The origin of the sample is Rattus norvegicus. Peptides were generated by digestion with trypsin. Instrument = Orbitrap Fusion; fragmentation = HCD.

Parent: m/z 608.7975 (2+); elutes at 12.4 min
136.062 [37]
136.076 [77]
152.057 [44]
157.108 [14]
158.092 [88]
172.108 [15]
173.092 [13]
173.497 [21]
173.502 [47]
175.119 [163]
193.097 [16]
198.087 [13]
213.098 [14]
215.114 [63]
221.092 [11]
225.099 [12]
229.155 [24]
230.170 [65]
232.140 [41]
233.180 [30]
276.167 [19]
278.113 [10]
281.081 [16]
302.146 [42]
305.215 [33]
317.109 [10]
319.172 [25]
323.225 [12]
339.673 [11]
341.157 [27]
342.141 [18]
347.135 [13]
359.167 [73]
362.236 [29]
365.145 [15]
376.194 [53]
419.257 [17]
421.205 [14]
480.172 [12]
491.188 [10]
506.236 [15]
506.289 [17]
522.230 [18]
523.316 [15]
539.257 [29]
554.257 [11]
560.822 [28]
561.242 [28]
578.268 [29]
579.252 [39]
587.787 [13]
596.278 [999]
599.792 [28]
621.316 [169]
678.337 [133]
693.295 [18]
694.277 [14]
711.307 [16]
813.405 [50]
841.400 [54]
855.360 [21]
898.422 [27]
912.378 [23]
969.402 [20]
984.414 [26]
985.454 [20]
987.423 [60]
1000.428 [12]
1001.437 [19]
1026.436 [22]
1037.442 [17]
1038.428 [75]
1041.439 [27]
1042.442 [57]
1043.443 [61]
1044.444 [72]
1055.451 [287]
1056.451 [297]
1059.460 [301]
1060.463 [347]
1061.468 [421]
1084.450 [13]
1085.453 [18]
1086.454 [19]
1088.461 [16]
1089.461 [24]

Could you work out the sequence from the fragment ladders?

The neutral mass of the precursor (m/z 608.7975, 2+) is 1215.580 Da.

Beginning at water plus a proton (19.018), read the y ions from the C-terminus:
y1 175.119: +156.101 = R
y2 232.140: +57.021 = G
y3 319.172: +87.032 = S
y4 376.194: +57.022 = G
y5 539.257: +163.063 = Y
y6 596.278: +57.021 = G
y7 711.307: +115.029 = D
y9 855.360: +144.053 = a gap that may be G + S (this step gives no order)
Subtracting the last y ion from MH+: 361.23 = G with the terminal +304.21

b ladder, starting at 1.007 for a proton, read from the N-terminus:
b1 362.236: +361.229 = G with the terminal +304.21
b2 419.257: +57.021 = G
b3 506.289: +87.032 = S
b4 621.316: +115.027 = D
b5 678.337: +57.021 = G
b6 841.400: +163.063 = Y
b7 898.422: +57.022 = G
b8 985.454: +87.032 = S
Interval from the last b ion to the full peptide (MH+ less H2O): 213.12 = a gap that may be G + R, or N + V (this step gives no order)

Sequence matched: [TMTpro]-GGSDGYGSGR (theoretical mass 1215.580 Da).

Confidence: near certain, 99%
Fragment matches: {"imm. Y": 136.076, "y1-H2O": 157.108, "y1-NH3": 158.092, "y1": 175.119, "GY-CO internal": 193.097, "y2-NH3": 215.114, "GY internal": 221.092, "y2": 232.140, "GYG internal": 278.113, "y3-NH3": 302.146, "cleaved tag": 305.215, "GSDG internal": 317.109, "y3": 319.172, "y4-NH3": 359.167, "b1": 362.236, "GYGS internal": 365.145, "y4": 376.194, "b2": 419.257, "b3": 506.289, "y5-NH3": 522.230, "y5": 539.257, "y6-H2O": 578.268, "y6-NH3": 579.252, "y6": 596.278, "p-H2O++": 599.792, "b4": 621.316, "b5": 678.337, "y7-H2O": 693.295, "y7-NH3": 694.277, "y7": 711.307, "a6": 813.405, "b6": 841.400, "y9": 855.360, "b7": 898.422, "b8": 985.454}